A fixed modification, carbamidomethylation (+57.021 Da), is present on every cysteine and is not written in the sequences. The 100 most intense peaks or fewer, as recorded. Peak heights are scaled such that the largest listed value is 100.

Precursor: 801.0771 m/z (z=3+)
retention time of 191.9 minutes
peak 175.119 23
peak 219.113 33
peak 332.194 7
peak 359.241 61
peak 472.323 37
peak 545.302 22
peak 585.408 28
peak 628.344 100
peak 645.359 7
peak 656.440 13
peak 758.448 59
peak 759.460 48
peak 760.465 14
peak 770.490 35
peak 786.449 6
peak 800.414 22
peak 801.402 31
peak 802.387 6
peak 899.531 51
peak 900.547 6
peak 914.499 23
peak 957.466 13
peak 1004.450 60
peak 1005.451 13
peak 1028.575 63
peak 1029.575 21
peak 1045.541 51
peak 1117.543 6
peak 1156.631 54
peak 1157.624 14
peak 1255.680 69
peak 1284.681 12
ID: SDLKTESQDLQQEENALIALR, probability 99%
Modified residues: none
Monoisotopic mass: 2400.2132 Da
Precursor error: -1.6 ppm
Bonds covered: 11 of 20
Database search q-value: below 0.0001
Organism: Pseudomonas putida
Measured neutral mass: 2400.209 Da
Order taken from the database: S1-D9, A19-L20
Assigned peaks: y1 175.119 | y3 359.241 | y4 472.323 | y5 585.408 | y6 656.440 | y7 770.490 | y8 899.531 | y9 1028.575 | y10 1156.631 | y11 1284.681 | b9 1004.450 | b10 1117.543 | b9 M+1 1005.451 | y9 M+1 1029.575 | y10 M+1 1157.624

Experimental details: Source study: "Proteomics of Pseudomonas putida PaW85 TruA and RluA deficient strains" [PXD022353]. The sample analysed here came from Pseudomonas putida KT2440. Sample conditions: strain: PaW85 (KT2440 isogenic); material: whole cells; genotype: truA deletion; medium: M9 glucose + casamino acids; time: mid-log phase. Enzyme: trypsin. Recorded on LTQ Orbitrap XL.